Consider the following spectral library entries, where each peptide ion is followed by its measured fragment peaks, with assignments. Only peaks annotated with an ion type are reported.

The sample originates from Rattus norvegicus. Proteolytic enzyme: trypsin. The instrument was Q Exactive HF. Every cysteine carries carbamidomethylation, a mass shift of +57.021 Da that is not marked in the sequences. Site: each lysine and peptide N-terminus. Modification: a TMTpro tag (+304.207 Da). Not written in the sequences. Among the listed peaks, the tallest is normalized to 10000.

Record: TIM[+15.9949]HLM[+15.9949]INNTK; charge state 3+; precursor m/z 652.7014
110.071 [10000] = imm. H / 451.320 [8594] = y1 / 803.441 [5983] = b4 / 739.443 [5505] = b4-CH4SO / 999.562 [4538] = b6-CH4SO / 780.454 [4329] = y4 / 666.385 [4007] = b3 / 602.384 [3506] = b3-CH4SO / 1063.560 [2806] = b6 / 852.527 [2723] = b5-CH4SO
305.215 [2588] = intact tag / 976.576 [2568] = y6-CH4SO / 893.538 [2487] = y5 / 775.446 [2409] = a4 / 552.368 [2401] = y2 / 916.525 [2381] = b5 / 519.347 [2254] = b2 / 888.531 [1986] = a5 / 763.428 [1339] = y4-NH3 / 406.262 [1031] = b1
491.351 [1007] = a2
Match probability: 99%